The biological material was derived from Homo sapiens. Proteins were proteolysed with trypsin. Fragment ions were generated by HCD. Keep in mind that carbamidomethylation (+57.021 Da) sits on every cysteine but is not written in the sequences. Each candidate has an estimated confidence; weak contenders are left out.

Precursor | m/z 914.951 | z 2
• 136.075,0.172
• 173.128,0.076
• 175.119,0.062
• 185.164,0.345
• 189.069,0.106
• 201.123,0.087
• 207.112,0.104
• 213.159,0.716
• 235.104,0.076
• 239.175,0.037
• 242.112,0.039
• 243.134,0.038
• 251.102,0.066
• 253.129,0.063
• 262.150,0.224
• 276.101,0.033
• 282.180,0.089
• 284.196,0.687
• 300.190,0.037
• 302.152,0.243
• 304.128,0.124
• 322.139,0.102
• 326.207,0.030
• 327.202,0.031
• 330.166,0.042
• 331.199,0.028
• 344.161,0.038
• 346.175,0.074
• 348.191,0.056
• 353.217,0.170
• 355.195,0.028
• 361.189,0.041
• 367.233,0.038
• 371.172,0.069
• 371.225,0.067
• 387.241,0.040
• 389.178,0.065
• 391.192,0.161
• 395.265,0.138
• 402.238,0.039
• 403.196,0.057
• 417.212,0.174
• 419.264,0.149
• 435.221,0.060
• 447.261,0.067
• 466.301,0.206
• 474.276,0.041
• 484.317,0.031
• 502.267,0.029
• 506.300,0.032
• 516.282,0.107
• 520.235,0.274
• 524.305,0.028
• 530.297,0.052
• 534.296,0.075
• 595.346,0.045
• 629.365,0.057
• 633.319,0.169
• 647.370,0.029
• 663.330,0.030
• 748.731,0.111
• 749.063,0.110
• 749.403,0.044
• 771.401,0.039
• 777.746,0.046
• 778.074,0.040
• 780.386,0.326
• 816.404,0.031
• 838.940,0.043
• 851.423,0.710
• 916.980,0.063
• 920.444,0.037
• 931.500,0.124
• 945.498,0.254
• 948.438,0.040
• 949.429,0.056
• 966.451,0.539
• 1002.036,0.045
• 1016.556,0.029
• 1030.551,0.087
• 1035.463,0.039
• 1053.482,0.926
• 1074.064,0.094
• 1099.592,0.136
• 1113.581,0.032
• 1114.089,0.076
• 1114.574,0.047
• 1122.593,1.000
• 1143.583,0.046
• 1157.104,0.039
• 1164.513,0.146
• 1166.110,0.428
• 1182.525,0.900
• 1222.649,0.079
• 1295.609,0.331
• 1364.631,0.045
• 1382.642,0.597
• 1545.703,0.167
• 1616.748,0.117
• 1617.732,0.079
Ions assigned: {"175.119": "y1", "262.150": "y2", "391.192": "y3", "520.235": "y4", "633.319": "y5", "780.386": "y6", "851.423": "y7", "966.451": "y8", "1053.482": "y9", "1182.525": "y10", "1295.609": "y11", "1382.642": "y12", "1545.703": "y13", "1616.748": "y14", "213.159": "b2", "284.196": "b3", "447.261": "b4", "534.296": "b5", "647.370": "b6", "948.438": "y8-H2O", "949.429": "y8-NH3", "1035.463": "y9-H2O", "1164.513": "y10-H2O", "1364.631": "y12-H2O", "516.282": "b5-H2O", "629.365": "b6-H2O", "185.164": "a2", "419.264": "a4", "506.300": "a5", "173.128": "int. SI-CO", "201.123": "int. SI", "243.134": "int. IE", "251.102": "int. YS", "304.128": "int. AYS-H2O", "322.139": "int. AYS", "330.166": "int. SIE", "348.191": "int. LAY", "435.221": "int. LAYS", "136.075": "immonium Y"}
Peptide: VLAYSIESN[Deamidated]AFIEESR (confidence 99%)
Molecular formula: C81H125N19O29
Bond coverage: 14 of 15
Organism: Homo sapiens
Observed mass: 1827.887 Da
Residues whose order the peaks leave open: V1-L2